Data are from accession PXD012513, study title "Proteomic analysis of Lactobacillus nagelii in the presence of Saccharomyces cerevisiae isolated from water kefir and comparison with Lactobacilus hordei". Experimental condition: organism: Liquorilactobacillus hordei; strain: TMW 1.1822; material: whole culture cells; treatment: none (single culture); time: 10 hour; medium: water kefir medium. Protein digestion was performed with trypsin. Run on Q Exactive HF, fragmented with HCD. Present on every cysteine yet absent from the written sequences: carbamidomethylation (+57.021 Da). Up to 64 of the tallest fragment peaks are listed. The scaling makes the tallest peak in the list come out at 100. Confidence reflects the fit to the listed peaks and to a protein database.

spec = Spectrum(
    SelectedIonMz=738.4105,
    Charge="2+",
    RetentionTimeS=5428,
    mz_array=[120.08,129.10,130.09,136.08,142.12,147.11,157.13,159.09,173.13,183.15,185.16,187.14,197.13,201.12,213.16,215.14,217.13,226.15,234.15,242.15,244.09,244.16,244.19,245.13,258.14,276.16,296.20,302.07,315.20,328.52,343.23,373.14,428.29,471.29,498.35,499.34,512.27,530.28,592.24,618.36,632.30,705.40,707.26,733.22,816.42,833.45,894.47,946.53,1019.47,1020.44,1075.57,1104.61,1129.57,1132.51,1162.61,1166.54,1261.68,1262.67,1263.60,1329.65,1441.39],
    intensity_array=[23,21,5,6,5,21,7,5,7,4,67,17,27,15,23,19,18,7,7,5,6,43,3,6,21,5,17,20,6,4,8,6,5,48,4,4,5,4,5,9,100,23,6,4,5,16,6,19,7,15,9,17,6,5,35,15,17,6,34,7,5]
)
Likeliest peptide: ITVSELQSFPNLK [0.99]
Modified residues: none
Elemental formula: C67H110N16O21
Calculated monoisotopic mass: 1474.8031 Da
Error: +2.2 ppm
Intensity explained: 38%
Bonds covered: 9 of 12
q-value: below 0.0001
From protein: Lactate dehydrogenase (BSQ49_09040, A0A3S6QVK1)
Species: Liquorilactobacillus hordei
Stretches of unproven order: I1-T2, P10-L12
Peak labels: 120.08 imm. F, 129.10 y1-H2O+, 130.09 y1-NH3+, 147.11 y1+, 187.14 a2+, 197.13 b2-H2O+, 215.14 b2+, 296.20 b3-H2O+, 471.29 y4+, 512.27 b5-H2O+, 530.28 b5+, 618.36 y5+, 705.40 y6+, 816.42 y7-NH3+, 833.45 y7+, 946.53 y8+, 1075.57 y9+, 1162.61 y10+, 1261.68 y11+